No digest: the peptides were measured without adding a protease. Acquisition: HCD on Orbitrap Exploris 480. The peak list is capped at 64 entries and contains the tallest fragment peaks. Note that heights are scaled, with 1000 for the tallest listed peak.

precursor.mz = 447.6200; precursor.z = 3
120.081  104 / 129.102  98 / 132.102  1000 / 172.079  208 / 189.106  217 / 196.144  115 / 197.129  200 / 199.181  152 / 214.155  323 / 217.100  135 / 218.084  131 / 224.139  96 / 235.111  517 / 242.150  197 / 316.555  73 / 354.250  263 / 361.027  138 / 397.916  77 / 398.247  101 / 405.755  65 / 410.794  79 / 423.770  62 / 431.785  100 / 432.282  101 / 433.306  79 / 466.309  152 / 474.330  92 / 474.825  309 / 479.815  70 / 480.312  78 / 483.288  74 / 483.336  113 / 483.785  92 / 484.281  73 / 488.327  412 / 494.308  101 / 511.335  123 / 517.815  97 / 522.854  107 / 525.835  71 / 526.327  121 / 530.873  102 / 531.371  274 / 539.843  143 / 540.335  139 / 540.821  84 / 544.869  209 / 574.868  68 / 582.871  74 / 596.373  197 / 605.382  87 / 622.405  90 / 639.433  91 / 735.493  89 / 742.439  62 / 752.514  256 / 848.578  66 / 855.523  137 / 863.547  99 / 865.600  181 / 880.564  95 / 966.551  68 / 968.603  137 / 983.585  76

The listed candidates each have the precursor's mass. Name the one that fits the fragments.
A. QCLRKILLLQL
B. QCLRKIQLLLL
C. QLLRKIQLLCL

Option C, QLLRKIQLLCL. Matched b and y ions: 5 for A, 4 for B and 7 for C.

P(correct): 99%
Matched peaks:
- y1, 132.102
- y2, 235.111
- b2, 242.150
- b4, 511.335
- b5, 639.433
- b6, 752.514
- b10++, 605.382
- y2-H2O, 217.100
- b2-H2O, 224.139
- b4-NH3, 494.308
- b5-NH3, 622.405
- b6-NH3, 735.493
- b7-NH3, 863.547
- b7-H2O++, 431.785
- b7-NH3++, 432.282
- b8-H2O++, 488.327
- b9-H2O++, 544.869
- b10-H2O++, 596.373
- a2, 214.155